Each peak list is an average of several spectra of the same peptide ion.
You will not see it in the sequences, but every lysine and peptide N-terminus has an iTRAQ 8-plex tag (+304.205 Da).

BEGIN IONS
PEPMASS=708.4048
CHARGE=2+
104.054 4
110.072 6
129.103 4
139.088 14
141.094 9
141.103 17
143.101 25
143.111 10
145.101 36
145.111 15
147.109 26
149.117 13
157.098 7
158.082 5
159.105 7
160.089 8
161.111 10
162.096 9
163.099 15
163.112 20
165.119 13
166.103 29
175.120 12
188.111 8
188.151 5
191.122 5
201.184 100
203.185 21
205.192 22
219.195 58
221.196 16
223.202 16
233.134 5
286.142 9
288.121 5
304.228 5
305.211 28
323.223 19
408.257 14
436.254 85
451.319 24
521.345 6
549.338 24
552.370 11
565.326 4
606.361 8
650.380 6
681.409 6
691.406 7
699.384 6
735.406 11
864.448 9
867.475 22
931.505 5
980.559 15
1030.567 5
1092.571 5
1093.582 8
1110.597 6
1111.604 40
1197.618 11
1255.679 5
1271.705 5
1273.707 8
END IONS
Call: MIGEETK
How sure: 99%
Other possibilities: -
Chemical formula: C47[13C]14H106N14[15N]2O19S
Intensity explained: 27%
Source protein: Tryptophan synthase beta chain (trpB, P0A879)
Organism: Escherichia coli
Stretches of unproven order: none
Interpreted peaks: Imm-M 104.05, cleaved tag 305.21, a1+ 408.26, b1+ 436.25, y1+ 451.32, a2+ 521.35, b2+ 549.34, y2+ 552.37, b3+ 606.36, y3+ 681.41, b4+ 735.41, b5+ 864.45, y5+ 867.48, y6+ 980.56

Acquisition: Source organism: Escherichia coli. Fragmentation was carried out by HCD.